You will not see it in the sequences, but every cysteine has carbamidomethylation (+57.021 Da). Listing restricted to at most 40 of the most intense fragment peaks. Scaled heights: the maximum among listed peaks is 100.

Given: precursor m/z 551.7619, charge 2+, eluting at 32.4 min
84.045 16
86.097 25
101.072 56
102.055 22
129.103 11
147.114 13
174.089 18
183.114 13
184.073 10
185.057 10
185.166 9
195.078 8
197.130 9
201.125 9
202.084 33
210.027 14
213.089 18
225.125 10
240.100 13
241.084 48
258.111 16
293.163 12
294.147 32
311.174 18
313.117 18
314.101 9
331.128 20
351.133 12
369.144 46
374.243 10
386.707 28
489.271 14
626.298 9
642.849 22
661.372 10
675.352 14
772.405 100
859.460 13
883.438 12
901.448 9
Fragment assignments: y(1) 147.11; y(3) 374.24; y(4) 489.27; y(5) 675.35; y(6) 772.41; y(6)(2+) 386.71; y(7) 901.45; b(2) 202.08; b(3) 331.13; y(1)-H2O 129.10; y(7)-H2O 883.44; b(2)-H2O 184.07; b(2)-NH3 185.06; b(3)-H2O 313.12; b(3)-NH3 314.10; a(2) 174.09; int(PWDNL) 626.30; E-H2O immonium 84.05; L/I immonium 86.10; E immonium 102.06
Sequence: NSEPWDNLK
Match probability: 99%
Mods: none
Elemental formula: C48H71N13O17
Theoretical neutral mass: 1101.5091 Da
Mass error: +0.1 ppm
Share of listed intensity explained: 51%
Source protein: Isoleucine--tRNA ligase (ileS, A0AAD1BKA8)
Position in protein: 808-816
Cleavage: one end was not made by the enzyme
Residues the ladder does not order: N1-S2, N7-L8

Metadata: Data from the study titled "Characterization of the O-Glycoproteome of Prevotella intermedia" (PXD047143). Sample species: Prevotella intermedia ATCC 25611 = DSM 20706. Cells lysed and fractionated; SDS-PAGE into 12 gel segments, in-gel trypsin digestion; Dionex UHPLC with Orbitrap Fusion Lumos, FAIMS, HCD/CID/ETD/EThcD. Recorded for this sample: strain: ATCC 25611. Digestion of the proteins employed trypsin. Data were collected on Orbitrap Fusion Lumos.